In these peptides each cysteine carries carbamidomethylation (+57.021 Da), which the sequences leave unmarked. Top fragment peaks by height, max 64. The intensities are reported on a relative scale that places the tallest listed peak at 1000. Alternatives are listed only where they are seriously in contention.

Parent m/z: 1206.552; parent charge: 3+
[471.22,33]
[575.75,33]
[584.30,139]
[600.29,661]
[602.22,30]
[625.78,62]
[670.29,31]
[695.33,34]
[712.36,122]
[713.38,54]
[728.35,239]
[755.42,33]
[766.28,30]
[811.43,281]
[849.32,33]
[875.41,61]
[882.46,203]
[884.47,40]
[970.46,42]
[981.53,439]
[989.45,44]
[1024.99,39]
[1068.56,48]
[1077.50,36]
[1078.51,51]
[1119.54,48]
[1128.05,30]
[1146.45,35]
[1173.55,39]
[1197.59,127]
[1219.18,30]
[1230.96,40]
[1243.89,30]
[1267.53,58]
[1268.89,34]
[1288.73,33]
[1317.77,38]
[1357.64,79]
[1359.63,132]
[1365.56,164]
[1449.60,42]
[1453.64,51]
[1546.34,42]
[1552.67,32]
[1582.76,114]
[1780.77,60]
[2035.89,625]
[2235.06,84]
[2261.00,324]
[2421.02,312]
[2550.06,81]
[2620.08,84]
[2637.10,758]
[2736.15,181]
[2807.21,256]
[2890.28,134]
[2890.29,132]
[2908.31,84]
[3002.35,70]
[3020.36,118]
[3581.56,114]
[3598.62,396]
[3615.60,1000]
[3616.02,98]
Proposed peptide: QGADVLQVAVSECPQPSATQSVDTCNFQPCPAR (95%)
Formula: C149H237N45O54S3 | Cleavages seen: 17 of 32 | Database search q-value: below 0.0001 | Measured neutral mass: 3616.634 Da
Assignments:
[471.22,33] b5
[575.75,33] unassigned
[584.30,139] b6
[600.29,661] y5
[602.22,30] unassigned
[625.78,62] y10++
[670.29,31] unassigned
[695.33,34] b7-NH3
[712.36,122] b7
[713.38,54] unassigned
[728.35,239] y6
[755.42,33] unassigned
[766.28,30] unassigned
[811.43,281] b8
[849.32,33] unassigned
[875.41,61] y7
[882.46,203] b9
[884.47,40] unassigned
[970.46,42] unassigned
[981.53,439] b10
[989.45,44] y8
[1024.99,39] unassigned
[1068.56,48] b11
[1077.50,36] unassigned
[1078.51,51] unassigned
[1119.54,48] unassigned
[1128.05,30] unassigned
[1146.45,35] unassigned
[1173.55,39] unassigned
[1197.59,127] b12
[1219.18,30] unassigned
[1230.96,40] unassigned
[1243.89,30] unassigned
[1267.53,58] unassigned
[1268.89,34] unassigned
[1288.73,33] unassigned
[1317.77,38] unassigned
[1357.64,79] b13
[1359.63,132] unassigned
[1365.56,164] y11
[1449.60,42] unassigned
[1453.64,51] y26++
[1546.34,42] unassigned
[1552.67,32] unassigned
[1582.76,114] b15
[1780.77,60] y15
[2035.89,625] y18
[2235.06,84] b22-H2O
[2261.00,324] y20
[2421.02,312] y21
[2550.06,81] y22
[2620.08,84] y23-NH3
[2637.10,758] y23
[2736.15,181] y24
[2807.21,256] y25
[2890.28,134] unassigned
[2890.29,132] b27
[2908.31,84] unassigned
[3002.35,70] unassigned
[3020.36,118] unassigned
[3581.56,114] unassigned
[3598.62,396] unassigned
[3615.60,1000] unassigned
[3616.02,98] unassigned

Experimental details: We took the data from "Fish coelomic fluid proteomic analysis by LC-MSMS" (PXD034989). Proteins were cut into peptides with trypsin. Mass spectrometer: timsTOF Pro.